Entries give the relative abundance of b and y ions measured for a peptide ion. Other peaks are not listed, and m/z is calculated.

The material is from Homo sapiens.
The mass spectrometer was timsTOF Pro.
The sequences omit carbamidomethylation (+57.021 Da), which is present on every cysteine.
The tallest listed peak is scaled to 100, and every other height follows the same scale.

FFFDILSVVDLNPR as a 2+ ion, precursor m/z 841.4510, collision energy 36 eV
> 272.172 70 [y2]
> 295.144 96 [b2]
> 442.213 73 [b3]
> 499.299 89 [y4]
> 557.239 61 [b4]
> 614.326 100 [y5]
> 670.324 40 [b5]
> 713.394 80 [y6]
> 783.408 82 [b6]
> 812.462 73 [y7]
> 899.495 27 [y8]
> 1012.579 100 [y9]
> 1068.576 31 [b9]
> 1125.663 28 [y10]
> 1183.603 77 [b10]
> 1240.690 70 [y11]
> 1387.758 69 [y12]

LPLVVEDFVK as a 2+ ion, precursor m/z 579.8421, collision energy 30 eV
> 211.144 64 [b2]
> 246.181 68 [y2]
> 324.228 33 [b3]
> 393.250 41 [y3]
> 423.297 45 [b4]
> 508.277 61 [y4]
> 522.365 59 [b5]
> 637.319 97 [y5]
> 736.388 36 [y6]
> 766.435 55 [b7]
> 835.456 100 [y7]
> 948.540 90 [y8]
> 1045.593 49 [y9]

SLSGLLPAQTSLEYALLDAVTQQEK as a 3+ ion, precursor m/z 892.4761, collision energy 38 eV
> 345.177 33 [b4]
> 404.214 26 [y3]
> 458.261 62 [b5]
> 516.272 53 [y9²⁺]
> 532.273 39 [y4]
> 571.345 43 [b6]
> 572.814 38 [y10²⁺]
> 633.320 30 [y5]
> 668.398 29 [b7]
> 689.864 36 [y12²⁺]
> 732.389 29 [y6]
> 739.435 52 [b8]
> 754.386 16 [y13²⁺]
> 803.426 43 [y7]
> 810.928 38 [y14²⁺]
> 867.493 43 [b9]
> 904.967 27 [y16²⁺]
> 918.453 100 [y8]
> 1031.537 44 [y9]
> 1053.042 48 [y19²⁺]
> 1109.584 38 [y20²⁺]
> 1144.621 13 [y10]
> 1168.657 29 [b12]
> 1297.700 25 [b13]
> 1378.721 5 [y12]
> 1507.764 35 [y13]

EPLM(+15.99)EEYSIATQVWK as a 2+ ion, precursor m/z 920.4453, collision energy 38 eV
> 333.192 32 [y2]
> 432.261 100 [y3]
> 487.222 24 [b4]
> 560.319 16 [y4]
> 616.265 32 [b5]
> 661.367 39 [y5]
> 732.404 19 [y6]
> 745.307 33 [b6]
> 845.488 23 [y7]
> 932.520 21 [y8]
> 1095.583 17 [y9]
> 1224.626 22 [y10]
> 1280.572 24 [b11]

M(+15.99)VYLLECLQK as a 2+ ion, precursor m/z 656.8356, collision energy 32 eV
> 275.171 27 [y2]
> 410.174 45 [b3]
> 677.329 76 [y5]
> 790.413 57 [y6]
> 903.497 14 [y7]
> 925.416 100 [b7]
> 1066.560 35 [y8]

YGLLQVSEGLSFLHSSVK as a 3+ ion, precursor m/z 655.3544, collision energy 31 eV
> 334.176 39 [b3]
> 420.245 29 [y4]
> 447.260 42 [b4]
> 509.290 100 [y9²⁺]
> 537.801 56 [y10²⁺]
> 557.304 66 [y5]
> 575.319 42 [b5]
> 602.322 49 [y11²⁺]
> 645.838 43 [y12²⁺]
> 670.388 49 [y6]
> 674.387 6 [b6]
> 695.372 96 [y13²⁺]
> 759.402 63 [y14²⁺]
> 815.944 66 [y15²⁺]
> 816.425 71 [b15²⁺]
> 817.457 29 [y7]
> 900.996 48 [y17²⁺]
> 904.489 74 [y8]
> 947.483 35 [b9]
> 1017.573 39 [y9]
> 1074.594 35 [y10]
> 1147.599 27 [b11]
> 1203.637 38 [y11]
> 1290.669 31 [y12]

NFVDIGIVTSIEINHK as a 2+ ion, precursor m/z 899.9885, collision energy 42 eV
> 262.119 100 [b2]
> 284.172 45 [y2]
> 361.187 44 [b3]
> 476.214 80 [b4]
> 511.299 27 [y4]
> 589.298 83 [b5]
> 640.341 99 [y5]
> 646.320 56 [b6]
> 753.425 18 [y6]
> 759.404 42 [b7]
> 840.457 10 [y7]
> 858.472 91 [b8]
> 941.505 46 [y8]
> 959.520 33 [b9]
> 1040.573 46 [y9]
> 1046.552 12 [b10]
> 1153.658 5 [y10]
> 1210.679 30 [y11]
> 1438.790 31 [y13]

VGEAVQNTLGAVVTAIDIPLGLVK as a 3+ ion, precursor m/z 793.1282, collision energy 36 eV
> 357.177 73 [b4]
> 584.304 67 [b6]
> 626.424 33 [y6]
> 669.424 29 [y13²⁺]
> 739.508 35 [y7]
> 799.394 65 [b8]
> 854.535 100 [y8]
> 912.479 43 [b9]
> 967.619 50 [y9]
> 1038.656 57 [y10]
> 1040.537 29 [b11]
> 1139.605 7 [b12]
> 1139.703 41 [y11]
> 1238.772 39 [y12]

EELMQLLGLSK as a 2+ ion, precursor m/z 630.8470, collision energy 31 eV
> 234.145 100 [y2]
> 259.092 85 [b2]
> 372.177 74 [b3]
> 404.250 60 [y4]
> 503.217 46 [b4]
> 517.334 36 [y5]
> 630.419 68 [y6]
> 631.276 18 [b5]
> 744.360 61 [b6]
> 758.477 47 [y7]
> 889.518 38 [y8]
> 1002.602 97 [y9]